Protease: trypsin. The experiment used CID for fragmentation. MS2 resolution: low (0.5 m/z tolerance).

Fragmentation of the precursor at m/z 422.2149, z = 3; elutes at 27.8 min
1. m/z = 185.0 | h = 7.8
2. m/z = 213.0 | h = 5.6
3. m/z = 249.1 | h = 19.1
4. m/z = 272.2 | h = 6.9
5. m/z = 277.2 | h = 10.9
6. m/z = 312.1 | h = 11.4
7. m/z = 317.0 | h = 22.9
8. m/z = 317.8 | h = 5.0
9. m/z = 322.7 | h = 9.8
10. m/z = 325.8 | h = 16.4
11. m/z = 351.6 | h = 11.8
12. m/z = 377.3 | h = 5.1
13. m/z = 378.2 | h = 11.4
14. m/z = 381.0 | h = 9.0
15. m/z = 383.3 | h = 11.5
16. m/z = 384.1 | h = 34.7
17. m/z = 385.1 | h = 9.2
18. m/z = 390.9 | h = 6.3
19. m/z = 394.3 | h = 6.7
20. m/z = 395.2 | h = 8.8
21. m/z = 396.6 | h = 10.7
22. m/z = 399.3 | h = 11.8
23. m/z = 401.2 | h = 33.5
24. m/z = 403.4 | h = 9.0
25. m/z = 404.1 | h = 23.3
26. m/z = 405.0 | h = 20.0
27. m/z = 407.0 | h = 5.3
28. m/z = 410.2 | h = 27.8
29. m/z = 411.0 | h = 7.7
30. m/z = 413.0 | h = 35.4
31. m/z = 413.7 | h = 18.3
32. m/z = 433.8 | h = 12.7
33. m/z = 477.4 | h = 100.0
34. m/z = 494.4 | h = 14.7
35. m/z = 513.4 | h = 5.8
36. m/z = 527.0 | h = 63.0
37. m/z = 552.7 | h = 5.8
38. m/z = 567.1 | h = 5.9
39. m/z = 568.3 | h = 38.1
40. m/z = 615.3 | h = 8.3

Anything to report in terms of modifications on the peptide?
Nope.

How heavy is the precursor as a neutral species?
It is 1263.623 Da, since (m/z − 1.00728) × 3 gives that value.

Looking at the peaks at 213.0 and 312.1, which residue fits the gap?
That is a gap of 99.1, so it matches valine (V) (residue mass 99.1).

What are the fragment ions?
185.0 is a(2); 213.0 is b(2); 272.2 is y(2); 312.1 is b(3); 325.8 is y(5)(2+); 351.6 is y(9)(3+); 383.3 is y(6)(2+); 384.1 is y(10)(3+); 399.3 is b(4); 433.8 is y(7)(2+); 477.4 is y(8)(2+); 527.0 is y(9)(2+); 615.3 is b(6)

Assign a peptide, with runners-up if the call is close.
* DPVSTDQHLPR [99%]